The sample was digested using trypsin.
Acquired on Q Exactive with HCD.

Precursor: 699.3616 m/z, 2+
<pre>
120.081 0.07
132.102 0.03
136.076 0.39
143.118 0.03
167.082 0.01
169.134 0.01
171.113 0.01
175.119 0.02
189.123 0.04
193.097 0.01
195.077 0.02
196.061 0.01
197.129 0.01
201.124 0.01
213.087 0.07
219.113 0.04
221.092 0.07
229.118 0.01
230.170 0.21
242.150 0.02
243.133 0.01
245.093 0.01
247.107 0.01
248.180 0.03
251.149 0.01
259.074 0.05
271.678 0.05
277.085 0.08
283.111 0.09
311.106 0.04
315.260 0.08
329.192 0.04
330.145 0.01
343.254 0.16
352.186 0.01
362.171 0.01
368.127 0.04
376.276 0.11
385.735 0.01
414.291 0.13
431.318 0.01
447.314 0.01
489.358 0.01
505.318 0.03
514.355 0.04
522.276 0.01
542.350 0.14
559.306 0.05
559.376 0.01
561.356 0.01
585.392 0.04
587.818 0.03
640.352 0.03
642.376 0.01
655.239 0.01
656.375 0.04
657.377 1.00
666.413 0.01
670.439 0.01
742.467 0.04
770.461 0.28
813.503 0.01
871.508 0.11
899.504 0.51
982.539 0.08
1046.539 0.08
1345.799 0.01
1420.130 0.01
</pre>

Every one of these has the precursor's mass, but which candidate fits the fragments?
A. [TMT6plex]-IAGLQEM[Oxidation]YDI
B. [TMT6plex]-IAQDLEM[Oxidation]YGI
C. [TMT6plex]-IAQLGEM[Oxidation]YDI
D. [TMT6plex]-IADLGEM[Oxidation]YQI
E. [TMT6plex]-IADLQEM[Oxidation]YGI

B, which is [TMT6plex]-IAQDLEM[Oxidation]YGI.

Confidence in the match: very high
Matched peaks: 132.102 = y1, 189.123 = y2, 352.186 = y3, 343.254 = b1, 414.291 = b2, 542.350 = b3, 657.377 = b4, 770.461 = b5, 899.504 = b6, 1046.539 = b7, 171.113 = y2-H2O, 640.352 = b4-NH3, 982.539 = b7-CH4SO, 315.260 = a1, 514.355 = a3, 742.467 = a5, 871.508 = a6, 193.097 = internal YG-CO, 201.124 = internal DL-CO, 221.092 = internal YG, 229.118 = internal DL, 243.133 = internal LE, 259.074 = internal EM[Oxidation]-H2O, 277.085 = internal EM[Oxidation], 283.111 = internal M[Oxidation]Y-CO, 311.106 = internal M[Oxidation]Y, 368.127 = internal M[Oxidation]YG, 136.076 = Imm-Y, 230.170 = cleaved tag